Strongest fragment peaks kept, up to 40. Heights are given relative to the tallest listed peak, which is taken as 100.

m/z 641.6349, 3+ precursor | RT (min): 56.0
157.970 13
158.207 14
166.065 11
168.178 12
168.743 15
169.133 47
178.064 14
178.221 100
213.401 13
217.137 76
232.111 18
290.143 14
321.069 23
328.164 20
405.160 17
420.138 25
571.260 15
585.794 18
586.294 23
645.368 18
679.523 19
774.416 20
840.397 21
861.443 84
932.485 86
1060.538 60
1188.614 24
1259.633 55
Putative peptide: IMC[Carbamidomethyl]C[Carbamidomethyl]VAQQASEK[GG]IDR, probability 0.99
Elemental formula: C76H131N25O27S3
Intensity explained: 64%
Cleavages seen: 9 of 14
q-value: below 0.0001
Protein match: Tubulin-specific chaperone D (TBCD, Q9BTW9)
Protein's organism: Homo sapiens
Precursor neutral mass: 1921.883 Da
Residues the ladder does not order: I1-C3, C4-V5, K12-I13, D14-R15
Interpreted peaks: 217.137 [a2] | 290.143 [y2] | 321.069 [internal-C[Carbamidomethyl]C[Carbamidomethyl]] | 328.164 [internal-AQQ] | 405.160 [b3] | 420.138 [internal-C[Carbamidomethyl]C[Carbamidomethyl]V] | 585.794 [y9-H2O++] | 586.294 [y9-NH3++] | 645.368 [y4] | 774.416 [y5] | 861.443 [y6] | 932.485 [y7] | 1060.538 [y8] | 1188.614 [y9] | 1259.633 [y10]

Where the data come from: Sample from Homo sapiens. Experimental condition: strain: HEK293T; material: cells; genotype: mysterin RING finger and ATPase mutant (H4014N/K2426A/K2775A) overexpression; extract: K-ε-GG ubiquitin remnant peptide enrichment. The digest was prepared with trypsin. These are HCD spectra acquired on Orbitrap Fusion Lumos.